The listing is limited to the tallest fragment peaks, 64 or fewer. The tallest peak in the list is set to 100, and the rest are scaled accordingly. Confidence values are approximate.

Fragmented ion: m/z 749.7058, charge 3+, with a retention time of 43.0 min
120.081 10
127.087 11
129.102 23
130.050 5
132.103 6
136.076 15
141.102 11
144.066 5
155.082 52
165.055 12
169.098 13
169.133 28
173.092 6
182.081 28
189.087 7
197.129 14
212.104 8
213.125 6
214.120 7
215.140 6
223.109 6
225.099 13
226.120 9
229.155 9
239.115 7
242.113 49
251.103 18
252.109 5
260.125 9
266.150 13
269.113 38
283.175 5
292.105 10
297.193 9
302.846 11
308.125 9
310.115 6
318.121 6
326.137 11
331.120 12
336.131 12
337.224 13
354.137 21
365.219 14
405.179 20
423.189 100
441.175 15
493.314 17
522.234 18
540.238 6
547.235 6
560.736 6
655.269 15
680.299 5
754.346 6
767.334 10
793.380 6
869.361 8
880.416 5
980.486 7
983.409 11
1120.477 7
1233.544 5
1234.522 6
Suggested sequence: DTHSVDVDNHIVKPAPVPGSY
Assignment confidence: 0.99
Chemical formula: C99H151N27O33
Matched intensity: 71%
Bonds covered: 13 of 20
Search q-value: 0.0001
Neutral mass: 2246.096 Da
Specificity: one end was not made by the enzyme
Fragment annotation:
182.081 y1
269.113 y2
326.137 y3
423.189 y4
354.137 b3
441.175 b4
540.238 b5
655.269 b6
754.346 b7
869.361 b8
983.409 b9
1120.477 b10
560.736 b10++
1233.544 b11
251.103 y2-H2O
308.125 y3-H2O
405.179 y4-H2O
336.131 b3-H2O
522.234 b5-H2O
189.087 a2
127.087 int. PG-CO
141.102 int. PA-CO
155.082 int. PG
169.098 int. PA
169.133 int. PV-CO
197.129 int. PV
225.099 int. HS
239.115 int. TH
242.113 int. PGS
252.109 int. NH
266.150 int. PAP
297.193 int. KPA
365.219 int. PAPV
136.076 imm Y

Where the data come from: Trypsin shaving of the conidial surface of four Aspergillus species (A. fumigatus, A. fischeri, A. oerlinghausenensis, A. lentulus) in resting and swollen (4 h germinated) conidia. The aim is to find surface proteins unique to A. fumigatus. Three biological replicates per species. Protein cleavage by trypsin. The data come from Q Exactive HF.